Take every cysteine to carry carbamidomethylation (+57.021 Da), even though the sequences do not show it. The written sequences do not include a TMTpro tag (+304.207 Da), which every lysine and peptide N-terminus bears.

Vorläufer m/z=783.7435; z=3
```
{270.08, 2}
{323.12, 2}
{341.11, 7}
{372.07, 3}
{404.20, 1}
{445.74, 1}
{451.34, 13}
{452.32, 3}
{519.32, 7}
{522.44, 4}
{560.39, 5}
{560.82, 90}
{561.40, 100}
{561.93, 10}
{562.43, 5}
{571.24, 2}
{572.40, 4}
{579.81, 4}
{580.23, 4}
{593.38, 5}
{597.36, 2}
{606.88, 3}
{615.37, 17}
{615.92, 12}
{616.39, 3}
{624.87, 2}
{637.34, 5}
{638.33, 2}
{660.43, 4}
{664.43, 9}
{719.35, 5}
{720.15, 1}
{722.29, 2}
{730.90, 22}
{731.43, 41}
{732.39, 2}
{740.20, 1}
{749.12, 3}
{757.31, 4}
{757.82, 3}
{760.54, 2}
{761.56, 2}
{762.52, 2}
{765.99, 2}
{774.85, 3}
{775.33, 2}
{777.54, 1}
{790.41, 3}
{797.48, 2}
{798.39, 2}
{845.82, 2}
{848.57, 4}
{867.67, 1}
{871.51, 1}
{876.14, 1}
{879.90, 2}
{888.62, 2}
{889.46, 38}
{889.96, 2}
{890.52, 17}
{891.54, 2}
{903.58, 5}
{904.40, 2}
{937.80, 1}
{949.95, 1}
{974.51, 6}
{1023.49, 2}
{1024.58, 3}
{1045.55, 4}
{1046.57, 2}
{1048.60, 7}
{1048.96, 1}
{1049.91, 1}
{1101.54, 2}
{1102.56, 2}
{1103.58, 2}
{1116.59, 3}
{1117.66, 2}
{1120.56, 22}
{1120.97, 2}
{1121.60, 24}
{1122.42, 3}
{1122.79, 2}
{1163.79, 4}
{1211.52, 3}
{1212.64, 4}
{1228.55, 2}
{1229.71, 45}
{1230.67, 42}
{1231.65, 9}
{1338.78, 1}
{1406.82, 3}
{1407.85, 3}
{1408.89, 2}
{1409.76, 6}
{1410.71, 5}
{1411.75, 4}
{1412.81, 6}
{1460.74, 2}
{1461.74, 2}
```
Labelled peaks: y1 (451.34), y2 (637.34), y5 (1023.49), y6 (1120.56), y6(2+) (560.82), y8(2+) (624.87), y10(2+) (730.90), b3 (660.43), b5 (889.46), b7 (1101.54), b8(2+) (579.81), b9 (1229.71), b9(2+) (615.37), a2 (519.32), y1 iso1 (452.32), y2 iso1 (638.33), b7 iso1 (1102.56), b9 iso1 (1230.67)
Call: QNLTQPDGAPPECWK
Match probability: 99%
Alternative assignments: none close
Formula: C91[13C]14H163N23[15N]4O31S | Calculated monoisotopic mass: 2348.2080 Da | Mass error: +0.3 ppm | Backbone bonds with an ion: 8 of 14 | Source protein: Kinase protein (KY5_6289, A0A291QIF5) | Protein's organism: Streptomyces formicae | Observed mass: 2348.209 Da

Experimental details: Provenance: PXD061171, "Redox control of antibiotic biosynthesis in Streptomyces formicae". The sample derives from Streptomyces formicae. Biomass from SFM agar (5 days, cellophane) lysed in SDS, chloroform/methanol precipitation, trypsin digestion in SDC, TMT16plex labelling, pooled, high-pH reversed-phase fractionation, LC-MS/MS on Orbitrap Eclipse. The sample: material: whole-cell biomass; medium: SFM agar; time: 5 days growth. For digestion, trypsin was used. The instrument was Orbitrap Eclipse, and the fragmentation method was CID. The fragment scans are low resolution (about ±0.5 m/z).